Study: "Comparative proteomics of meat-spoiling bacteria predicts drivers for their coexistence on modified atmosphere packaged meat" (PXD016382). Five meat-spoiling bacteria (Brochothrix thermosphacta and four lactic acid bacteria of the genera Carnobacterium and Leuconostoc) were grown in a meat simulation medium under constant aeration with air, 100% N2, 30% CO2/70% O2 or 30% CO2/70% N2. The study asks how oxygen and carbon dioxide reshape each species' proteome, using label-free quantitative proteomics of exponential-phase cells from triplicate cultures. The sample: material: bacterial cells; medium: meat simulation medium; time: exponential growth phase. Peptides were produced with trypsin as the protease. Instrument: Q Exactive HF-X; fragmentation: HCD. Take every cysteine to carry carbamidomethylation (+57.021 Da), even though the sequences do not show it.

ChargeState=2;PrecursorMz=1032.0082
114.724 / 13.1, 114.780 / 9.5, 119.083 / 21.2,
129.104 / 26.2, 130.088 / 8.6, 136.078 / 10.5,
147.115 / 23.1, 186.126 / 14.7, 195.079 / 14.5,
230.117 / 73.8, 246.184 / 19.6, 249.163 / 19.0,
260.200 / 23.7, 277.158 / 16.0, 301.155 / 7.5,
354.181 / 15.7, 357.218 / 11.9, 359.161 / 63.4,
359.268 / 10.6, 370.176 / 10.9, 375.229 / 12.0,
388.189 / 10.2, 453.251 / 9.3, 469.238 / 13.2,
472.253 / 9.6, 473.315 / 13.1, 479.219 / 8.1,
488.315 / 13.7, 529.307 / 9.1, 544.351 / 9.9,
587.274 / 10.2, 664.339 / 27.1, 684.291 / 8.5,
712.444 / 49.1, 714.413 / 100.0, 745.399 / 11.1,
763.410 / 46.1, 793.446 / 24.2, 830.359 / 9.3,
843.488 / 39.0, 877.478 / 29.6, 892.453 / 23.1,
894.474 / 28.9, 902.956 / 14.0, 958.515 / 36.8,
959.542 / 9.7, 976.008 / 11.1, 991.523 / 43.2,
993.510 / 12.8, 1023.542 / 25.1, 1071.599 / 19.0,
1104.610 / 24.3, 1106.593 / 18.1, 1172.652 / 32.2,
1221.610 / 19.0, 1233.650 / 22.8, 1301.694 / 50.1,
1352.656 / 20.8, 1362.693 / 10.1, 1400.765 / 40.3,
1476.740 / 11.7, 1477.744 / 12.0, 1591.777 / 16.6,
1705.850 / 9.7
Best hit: TQELDNEEINYPELEVK (confident)
PTMs: none; Precursor error: +13.4 ppm; Matched intensity: 41%; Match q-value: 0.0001; Neutral mass: 2062.002 Da
Marked peaks: 129.104 is y1-H2O; 130.088 is y1-NH3; 136.078 is imm(Y); 147.115 is y1; 230.117 is b2; 246.184 is y2; 357.218 is y3-H2O; 359.161 is b3; 375.229 is y3; 469.238 is internal PELE; 488.315 is y4; 587.274 is b5; 684.291 is b6-NH3; 714.413 is y6; 830.359 is b7; 877.478 is y7; 991.523 is y8; 1104.610 is y9; 1233.650 is y10; 1362.693 is y11; 1476.740 is y12; 1477.744 is y12 iso1; 1591.777 is y13
Likely also present: IYSDGKVETIDMPAANVLK, charge 2, m/z 1032.55; its peaks: 260.200 is y2; 277.158 is b2; 359.268 is y3; 473.315 is y4; 479.219 is b4; 544.351 is y5; 664.339 is b6; 712.444 is y7; 763.410 is b7; 843.488 is y8; 892.453 is b8; 958.515 is y9; 1071.599 is y10; 1106.593 is b10; 1172.652 is y11; 1221.610 is b11; 1301.694 is y12; 1352.656 is b12; 1400.765 is y13